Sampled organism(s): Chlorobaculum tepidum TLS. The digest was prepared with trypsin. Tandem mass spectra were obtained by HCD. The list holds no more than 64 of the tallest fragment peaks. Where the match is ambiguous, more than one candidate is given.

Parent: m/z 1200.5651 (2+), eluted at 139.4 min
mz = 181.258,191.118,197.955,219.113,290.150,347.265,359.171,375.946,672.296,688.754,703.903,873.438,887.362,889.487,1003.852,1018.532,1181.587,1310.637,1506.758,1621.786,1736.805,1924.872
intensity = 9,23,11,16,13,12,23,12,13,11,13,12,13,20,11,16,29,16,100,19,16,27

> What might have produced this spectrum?
AFASVGMDDPVEYEVRPNYLQ
Est. probability: 99%

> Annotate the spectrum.
889.487 -> y7, 1018.532 -> y8, 1181.587 -> y9, 1310.637 -> y10, 1506.758 -> y12, 1621.786 -> y13, 1736.805 -> y14, 1924.872 -> y16, 219.113 -> b2, 290.150 -> b3, 359.171 -> b4-H2O, 191.118 -> a2

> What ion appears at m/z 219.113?
The peak at m/z 219.113 is b2: the first 2 residues (AF), charge 1+.